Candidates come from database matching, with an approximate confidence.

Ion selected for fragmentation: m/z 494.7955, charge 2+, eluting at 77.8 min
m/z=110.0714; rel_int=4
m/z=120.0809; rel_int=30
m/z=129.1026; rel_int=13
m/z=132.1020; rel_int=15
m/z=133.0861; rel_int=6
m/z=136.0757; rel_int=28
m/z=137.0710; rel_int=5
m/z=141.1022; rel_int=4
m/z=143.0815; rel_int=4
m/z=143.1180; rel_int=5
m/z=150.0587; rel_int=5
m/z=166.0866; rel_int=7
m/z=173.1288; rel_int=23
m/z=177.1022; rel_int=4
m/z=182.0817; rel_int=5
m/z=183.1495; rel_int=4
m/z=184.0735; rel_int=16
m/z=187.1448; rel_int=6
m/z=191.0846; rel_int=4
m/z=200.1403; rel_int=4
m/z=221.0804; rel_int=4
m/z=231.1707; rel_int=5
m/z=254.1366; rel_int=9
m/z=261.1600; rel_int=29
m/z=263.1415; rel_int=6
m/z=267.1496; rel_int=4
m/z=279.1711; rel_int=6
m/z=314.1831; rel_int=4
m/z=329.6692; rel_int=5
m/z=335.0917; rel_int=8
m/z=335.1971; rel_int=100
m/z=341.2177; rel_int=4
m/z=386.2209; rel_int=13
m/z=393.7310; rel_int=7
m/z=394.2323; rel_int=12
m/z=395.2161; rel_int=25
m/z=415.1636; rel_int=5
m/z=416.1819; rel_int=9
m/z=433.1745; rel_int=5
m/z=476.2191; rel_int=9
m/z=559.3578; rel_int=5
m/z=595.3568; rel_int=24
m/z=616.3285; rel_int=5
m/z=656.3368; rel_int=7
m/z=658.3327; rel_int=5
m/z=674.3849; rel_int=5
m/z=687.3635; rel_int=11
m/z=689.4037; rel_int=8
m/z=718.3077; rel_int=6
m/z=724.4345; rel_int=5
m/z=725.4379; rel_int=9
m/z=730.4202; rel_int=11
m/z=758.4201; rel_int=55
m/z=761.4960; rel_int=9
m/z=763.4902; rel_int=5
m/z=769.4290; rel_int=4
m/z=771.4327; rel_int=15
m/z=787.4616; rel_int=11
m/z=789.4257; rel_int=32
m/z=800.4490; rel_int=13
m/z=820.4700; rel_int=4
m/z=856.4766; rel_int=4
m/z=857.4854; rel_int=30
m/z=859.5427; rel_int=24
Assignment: KANPALYVL, probability 99%
Modified residues: none
Precursor error: +1.1 ppm
Bonds covered: 5 of 8
Protein: Pre-mRNA-processing-splicing factor 8 (PRPF8, Q6P2Q9)
Stretches of unproven order: K1-A2, P4-L6
Matched peaks: 132.1020 y1, 231.1707 y2, 394.2323 y3, 200.1403 b2, 314.1831 b3, 595.3568 b6, 758.4201 b7, 857.4854 b8, 730.4202 a7, 136.0757 imm. Y

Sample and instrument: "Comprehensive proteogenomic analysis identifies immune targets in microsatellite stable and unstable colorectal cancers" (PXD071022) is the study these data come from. The analysed material came from Homo sapiens. The sample: material: primary tumor tissue (colon); clinical group: colorectal adenocarcinoma; extract: HLA class I peptides (W6/32 immunoprecipitation). No protease was added before measurement. Source instrument: Orbitrap Ascend.